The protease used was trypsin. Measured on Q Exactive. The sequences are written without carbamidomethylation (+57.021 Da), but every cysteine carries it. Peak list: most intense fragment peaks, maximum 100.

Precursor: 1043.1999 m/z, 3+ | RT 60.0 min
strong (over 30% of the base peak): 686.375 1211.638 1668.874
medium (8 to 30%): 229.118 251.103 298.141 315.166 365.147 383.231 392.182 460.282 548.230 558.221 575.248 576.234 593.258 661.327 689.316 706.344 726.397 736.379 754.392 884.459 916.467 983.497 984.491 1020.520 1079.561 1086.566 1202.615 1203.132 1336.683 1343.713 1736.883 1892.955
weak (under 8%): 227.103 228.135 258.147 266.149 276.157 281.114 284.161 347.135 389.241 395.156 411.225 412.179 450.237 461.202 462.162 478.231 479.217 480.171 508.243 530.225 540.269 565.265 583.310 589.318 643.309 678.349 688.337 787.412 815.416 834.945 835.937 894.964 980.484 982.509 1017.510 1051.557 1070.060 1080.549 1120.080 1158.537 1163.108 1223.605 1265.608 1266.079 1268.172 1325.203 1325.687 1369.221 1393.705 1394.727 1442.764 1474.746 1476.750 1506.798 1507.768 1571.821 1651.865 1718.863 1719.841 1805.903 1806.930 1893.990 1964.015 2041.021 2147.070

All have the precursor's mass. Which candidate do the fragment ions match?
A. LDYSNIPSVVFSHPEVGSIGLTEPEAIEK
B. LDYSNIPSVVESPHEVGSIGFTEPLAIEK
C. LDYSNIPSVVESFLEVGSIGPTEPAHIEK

It is A, LDYSNIPSVVFSHPEVGSIGLTEPEAIEK. The number of matched b and y ions is 27 for A, 15 for B and 14 for C.

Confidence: 99%
Ion assignments: PE internal = 227.103, NI internal = 228.135, b2 = 229.118, YS internal = 251.103, y2-H2O = 258.147, PSV-H2O internal = 266.149, y2 = 276.157, PSV internal = 284.161, PEA internal = 298.141, SNI internal = 315.166, YSN-H2O internal = 347.135, YSN internal = 365.147, PSVV internal = 383.231, y3 = 389.241, b3 = 392.182, PEAI internal = 411.225, y4 = 460.282, b4-H2O = 461.202, YSNI internal = 478.231, b4 = 479.217, DYSN internal = 480.171, PEAIE internal = 540.269, a5 = 565.265, b5-H2O = 575.248, b5-NH3 = 576.234, PEVGSI internal = 583.310, y5 = 589.318, b5 = 593.258, a6 = 678.349, y6 = 686.375, b6-H2O = 688.337, b6-NH3 = 689.316, b6 = 706.344, y7 = 815.416, y16^2 = 834.945, y17-NH3^2 = 894.964, y8 = 916.467, y19^2 = 1020.520, y20^2 = 1070.060, y10 = 1086.566, y22^2 = 1163.108, y23-H2O^2 = 1202.615, y23-NH3^2 = 1203.132, y23^2 = 1211.638, y24^2 = 1268.172, y25^2 = 1325.203, y13-H2O = 1325.687, y13 = 1343.713, y14 = 1442.764, y28^2 = 1507.768, y15 = 1571.821, y16-NH3 = 1651.865, y16 = 1668.874, y17 = 1805.903, y18 = 1892.955